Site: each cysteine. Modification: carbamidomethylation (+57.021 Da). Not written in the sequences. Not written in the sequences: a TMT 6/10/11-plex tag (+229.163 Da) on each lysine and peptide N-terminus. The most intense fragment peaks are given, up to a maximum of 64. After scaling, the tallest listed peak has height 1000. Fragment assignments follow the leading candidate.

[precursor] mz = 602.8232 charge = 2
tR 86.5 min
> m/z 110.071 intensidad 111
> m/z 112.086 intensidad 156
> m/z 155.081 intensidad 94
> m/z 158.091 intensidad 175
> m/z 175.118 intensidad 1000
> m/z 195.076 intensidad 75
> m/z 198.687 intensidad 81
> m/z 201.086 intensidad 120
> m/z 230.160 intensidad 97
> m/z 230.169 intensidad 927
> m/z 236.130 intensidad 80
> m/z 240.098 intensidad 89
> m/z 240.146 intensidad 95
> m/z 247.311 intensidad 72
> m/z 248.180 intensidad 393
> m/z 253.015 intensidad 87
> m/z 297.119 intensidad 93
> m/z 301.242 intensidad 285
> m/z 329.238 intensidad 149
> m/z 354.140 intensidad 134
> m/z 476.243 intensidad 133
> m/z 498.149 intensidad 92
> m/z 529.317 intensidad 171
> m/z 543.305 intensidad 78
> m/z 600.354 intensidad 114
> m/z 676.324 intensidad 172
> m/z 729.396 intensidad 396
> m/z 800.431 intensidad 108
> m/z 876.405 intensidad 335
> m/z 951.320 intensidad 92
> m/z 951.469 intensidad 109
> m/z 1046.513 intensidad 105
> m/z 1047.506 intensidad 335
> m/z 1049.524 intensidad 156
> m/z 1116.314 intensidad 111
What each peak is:
| m/z | ion |
|---|---|
| 175.12 | y_1 |
| 476.24 | y_4 |
| 676.32 | y_6 |
| 876.41 | y_8 |
| 329.24 | b_1 |
| 529.32 | b_3 |
| 600.35 | b_4 |
| 729.40 | b_5 |
| 800.43 | b_6 |
| 158.09 | y_1-NH3 |
| 301.24 | a_1 |
| 201.09 | AE internal |
| 112.09 | imm R-NH3 |
| 230.17 | tag ion |
Leading candidate: VAEAEATER
Confidence: very high, 99%
Not ruled out: none in contention
Chemical formula: C47[13C]4H86N13[15N]O19
Intensity explained: 62%
Bond coverage: 6 of 8
Observed mass: 1203.632 Da

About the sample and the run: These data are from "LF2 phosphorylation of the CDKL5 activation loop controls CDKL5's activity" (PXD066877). Organism of origin: Chlamydomonas reinhardtii. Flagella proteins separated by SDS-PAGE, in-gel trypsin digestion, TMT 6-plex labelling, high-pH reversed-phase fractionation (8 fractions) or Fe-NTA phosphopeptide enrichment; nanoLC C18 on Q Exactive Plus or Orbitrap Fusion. Sample details: method: TMT 6-plex, Q Exactive Plus. The sample was digested using trypsin. Precursors were fragmented using HCD.